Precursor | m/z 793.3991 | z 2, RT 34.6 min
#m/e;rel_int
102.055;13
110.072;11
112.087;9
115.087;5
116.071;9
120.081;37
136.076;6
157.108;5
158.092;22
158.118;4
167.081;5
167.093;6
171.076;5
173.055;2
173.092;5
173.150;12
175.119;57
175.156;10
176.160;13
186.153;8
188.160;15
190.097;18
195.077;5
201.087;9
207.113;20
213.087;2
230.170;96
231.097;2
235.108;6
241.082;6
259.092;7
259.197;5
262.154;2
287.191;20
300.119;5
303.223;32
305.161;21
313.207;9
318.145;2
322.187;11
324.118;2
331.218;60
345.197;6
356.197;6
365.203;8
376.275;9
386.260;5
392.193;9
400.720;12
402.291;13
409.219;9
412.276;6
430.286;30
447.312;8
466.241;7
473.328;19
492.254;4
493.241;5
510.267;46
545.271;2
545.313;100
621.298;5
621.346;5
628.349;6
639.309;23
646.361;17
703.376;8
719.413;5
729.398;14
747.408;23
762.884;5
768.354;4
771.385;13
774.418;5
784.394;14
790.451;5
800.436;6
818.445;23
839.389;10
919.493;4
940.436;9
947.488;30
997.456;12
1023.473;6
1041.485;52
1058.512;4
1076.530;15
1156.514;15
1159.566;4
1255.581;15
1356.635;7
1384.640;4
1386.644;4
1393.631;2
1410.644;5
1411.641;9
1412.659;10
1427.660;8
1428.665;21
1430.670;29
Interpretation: [TMT6plex]-TVDTTAEQ[Deamidated]TSFR, probability 99%
Formula: C64[13C]4H109N16[15N]O26 | Theoretical neutral mass: 1584.7834 Da | Bonds covered: 11 of 11 | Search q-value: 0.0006 | Taxon: Mus musculus | Precursor neutral mass: 1584.784 Da
Assigned peaks: {"175.119": "y1", "322.187": "y2", "409.219": "y3", "510.267": "y4", "639.309": "y5", "768.354": "y6", "839.389": "y7", "940.436": "y8", "1041.485": "y9", "1156.514": "y10", "1255.581": "y11", "331.218": "b1", "430.286": "b2", "545.313": "b3", "646.361": "b4", "747.408": "b5", "818.445": "b6", "947.488": "b7", "1076.530": "b8", "157.108": "y1-H2O", "158.092": "y1-NH3", "305.161": "y2-NH3", "392.193": "y3-NH3", "492.254": "y4-H2O", "493.241": "y4-NH3", "621.298": "y5-H2O", "1023.473": "y9-H2O", "412.276": "b2-H2O", "628.349": "b4-H2O", "729.398": "b5-H2O", "800.436": "b6-H2O", "1058.512": "b8-H2O", "1159.566": "b9-H2O", "303.223": "a1", "402.291": "a2", "719.413": "a5", "790.451": "a6", "919.493": "a7", "784.394": "precursor-H2O(2+)", "173.092": "internal TA", "201.087": "internal AE", "207.113": "internal SF-CO", "213.087": "internal Q[Deamidated]T-H2O", "231.097": "internal Q[Deamidated]T", "235.108": "internal SF", "241.082": "internal EQ[Deamidated]-H2O", "259.092": "internal EQ[Deamidated]", "102.055": "imm E", "112.087": "imm R-NH3", "120.081": "imm F", "230.170": "whole tag"}

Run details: The sample analysed here came from Mus musculus. Conditions of this sample: strain: C57BL/6 background; material: tibialis anterior muscle; health: mixed: healthy and Duchenne muscular dystrophy models; time: 16 weeks of age; multiplexed genotypes: wild type, mdx, mdx52 (3 mice each); fraction: IEF fraction 21. Digestion protease: trypsin. For these measurements the instrument was Q Exactive and fragmentation was done by HCD.